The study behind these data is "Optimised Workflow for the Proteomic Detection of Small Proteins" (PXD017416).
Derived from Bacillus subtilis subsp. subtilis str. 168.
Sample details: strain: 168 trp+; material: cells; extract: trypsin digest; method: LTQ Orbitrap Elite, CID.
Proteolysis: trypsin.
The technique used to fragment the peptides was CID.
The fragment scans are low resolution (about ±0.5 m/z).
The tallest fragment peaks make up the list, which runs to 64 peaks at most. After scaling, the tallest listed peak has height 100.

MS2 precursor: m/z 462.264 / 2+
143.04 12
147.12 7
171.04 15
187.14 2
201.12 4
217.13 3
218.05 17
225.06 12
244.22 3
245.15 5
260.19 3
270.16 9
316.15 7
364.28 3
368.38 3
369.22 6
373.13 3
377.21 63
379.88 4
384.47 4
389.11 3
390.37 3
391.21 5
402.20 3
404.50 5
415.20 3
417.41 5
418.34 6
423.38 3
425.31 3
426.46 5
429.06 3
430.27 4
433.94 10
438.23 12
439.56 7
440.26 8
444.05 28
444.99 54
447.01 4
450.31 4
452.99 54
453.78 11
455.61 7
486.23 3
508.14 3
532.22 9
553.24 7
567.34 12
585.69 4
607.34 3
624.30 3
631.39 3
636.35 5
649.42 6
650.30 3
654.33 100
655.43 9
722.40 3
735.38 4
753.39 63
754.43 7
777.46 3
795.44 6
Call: GLVSEYKK
Probability: 99%
Close rivals: nothing close
Chemical formula: C42H70N10O13
Calculated monoisotopic mass: 922.5124 Da
Intensity explained: 58%
Bond coverage: 7 of 7
Protein: D-alanyl-D-alanine carboxypeptidase DacA (dacA, P08750)
Location: 244-251
Organism: Bacillus subtilis
Measured neutral mass: 922.513 Da
Residues the ladder does not order: none
Identified fragments:
143.04 12 a2
147.12 7 y1
171.04 15 b2
187.14 2 n/a
201.12 4 n/a
217.13 3 n/a
218.05 17 n/a
225.06 12 n/a
244.22 3 n/a
245.15 5 n/a
260.19 3 n/a
270.16 9 b3
316.15 7 n/a
364.28 3 n/a
368.38 3 n/a
369.22 6 n/a
373.13 3 n/a
377.21 63 y6 2+
379.88 4 n/a
384.47 4 n/a
389.11 3 n/a
390.37 3 n/a
391.21 5 n/a
402.20 3 n/a
404.50 5 n/a
415.20 3 n/a
417.41 5 n/a
418.34 6 n/a
423.38 3 n/a
425.31 3 n/a
426.46 5 n/a
429.06 3 n/a
430.27 4 n/a
433.94 10 y7 2+
438.23 12 y3
439.56 7 n/a
440.26 8 n/a
444.05 28 n/a
444.99 54 n/a
447.01 4 n/a
450.31 4 n/a
452.99 54 parent-H2O 2+
453.78 11 n/a
455.61 7 n/a
486.23 3 b5
508.14 3 n/a
532.22 9 n/a
553.24 7 n/a
567.34 12 y4
585.69 4 n/a
607.34 3 n/a
624.30 3 n/a
631.39 3 b6-H2O
636.35 5 y5-H2O
649.42 6 b6
650.30 3 b6 isotope
654.33 100 y5
655.43 9 y5 isotope
722.40 3 n/a
735.38 4 y6-H2O
753.39 63 y6
754.43 7 y6 isotope
777.46 3 b7
795.44 6 n/a